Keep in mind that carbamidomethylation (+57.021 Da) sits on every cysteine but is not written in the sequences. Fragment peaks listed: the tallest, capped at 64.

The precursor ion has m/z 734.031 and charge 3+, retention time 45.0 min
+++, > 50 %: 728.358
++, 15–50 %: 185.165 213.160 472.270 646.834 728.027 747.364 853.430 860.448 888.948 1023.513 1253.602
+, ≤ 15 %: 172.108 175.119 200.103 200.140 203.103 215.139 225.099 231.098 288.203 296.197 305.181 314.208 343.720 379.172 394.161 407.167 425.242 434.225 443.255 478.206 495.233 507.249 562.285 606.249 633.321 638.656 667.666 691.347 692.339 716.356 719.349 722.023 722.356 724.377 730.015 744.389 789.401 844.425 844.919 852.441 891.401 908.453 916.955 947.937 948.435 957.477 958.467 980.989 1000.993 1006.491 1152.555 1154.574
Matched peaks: 175.119 [y1 +R] | 288.203 [y2 +L] | 343.720 [y5^2 +IRE] | 472.270 [y7^2 +QE] | 646.834 [y10^2 +AYD] | 789.401 [y13^2 +LGD] | 853.430 [y14^2 +Q] | 888.948 [y15^2 +A] | 957.477 [y16^2 +H] | 638.656 [y16^3] | 1000.993 [y17^2 +S] | 667.666 [y17^3] | 691.347 [y18^3 +A] | 200.103 [b2 +QA] | 495.233 [b5 +SHA] | 844.425 [y14-H2O^2] | 844.919 [y14-NH3^2] | 407.167 [b4-NH3] | 478.206 [b5-NH3] | 719.349 [b7-NH3] | 891.401 [b9-NH3] | 947.937 [b17-H2O^2] | 948.435 [b17-NH3^2] | 172.108 [a2] | 728.027 [precursor-H2O^3] | 728.358 [precursor-NH3^3] | 225.099 [internal SH]
Best hit: QASHAQLGDAYDQEIRELR
Assignment confidence: near certain
Elemental formula: C92H146N30O33 | Calculated mass: 2199.0669 Da | Cleavages seen: 11 of 18 | Neutral mass: 2199.071 Da

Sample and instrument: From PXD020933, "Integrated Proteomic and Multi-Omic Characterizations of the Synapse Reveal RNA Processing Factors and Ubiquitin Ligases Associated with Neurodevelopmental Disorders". The study's record names Homo sapiens and Mus musculus. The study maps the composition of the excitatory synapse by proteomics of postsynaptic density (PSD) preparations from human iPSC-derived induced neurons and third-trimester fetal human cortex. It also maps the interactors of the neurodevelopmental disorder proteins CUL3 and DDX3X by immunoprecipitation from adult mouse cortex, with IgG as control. Experimental condition: strain: hiPSC-derived induced neurons; material: induced neurons; time: 3 weeks; extract: postsynaptic density fraction. Peptides were produced with trypsin as the protease. Tandem mass spectra were obtained on Q Exactive by means of HCD fragmentation.